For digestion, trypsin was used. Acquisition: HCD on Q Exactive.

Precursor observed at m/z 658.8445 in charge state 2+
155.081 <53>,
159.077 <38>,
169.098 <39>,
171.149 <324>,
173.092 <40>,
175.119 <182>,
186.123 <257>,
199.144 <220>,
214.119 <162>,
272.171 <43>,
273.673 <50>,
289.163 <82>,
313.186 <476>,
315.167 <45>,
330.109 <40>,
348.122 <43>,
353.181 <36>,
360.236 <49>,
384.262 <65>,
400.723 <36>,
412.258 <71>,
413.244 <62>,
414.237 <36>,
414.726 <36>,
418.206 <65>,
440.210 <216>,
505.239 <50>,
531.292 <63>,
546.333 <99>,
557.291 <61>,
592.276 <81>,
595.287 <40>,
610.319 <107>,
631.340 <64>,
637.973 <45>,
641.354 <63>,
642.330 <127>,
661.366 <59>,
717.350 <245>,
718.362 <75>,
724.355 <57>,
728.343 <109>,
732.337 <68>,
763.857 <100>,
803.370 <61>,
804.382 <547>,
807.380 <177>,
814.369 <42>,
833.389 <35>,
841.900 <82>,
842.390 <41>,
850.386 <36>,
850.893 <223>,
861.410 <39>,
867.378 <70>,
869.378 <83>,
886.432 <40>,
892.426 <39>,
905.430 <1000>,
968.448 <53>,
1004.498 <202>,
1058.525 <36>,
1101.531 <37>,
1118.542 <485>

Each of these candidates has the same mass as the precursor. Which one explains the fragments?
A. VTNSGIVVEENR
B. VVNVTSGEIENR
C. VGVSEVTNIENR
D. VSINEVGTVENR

VVNVTSGEIENR, choice B. Matched b and y ions: 4 for A, 12 for B, 4 for C and 4 for D.

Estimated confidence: 0.99
Fragment annotation: 171.149 a2 | 175.119 y1 | 186.123 int(VN-CO) | 199.144 b2 | 214.119 int(VN) | 289.163 y2 | 313.186 b3 | 315.167 int(NVT) | 384.262 a4 | 412.258 b4 | 414.237 int(VNVT) | 418.206 y3 | 531.292 y4 | 717.350 y6 | 804.382 y7 | 905.430 y8 | 1004.498 y9 | 1118.542 y10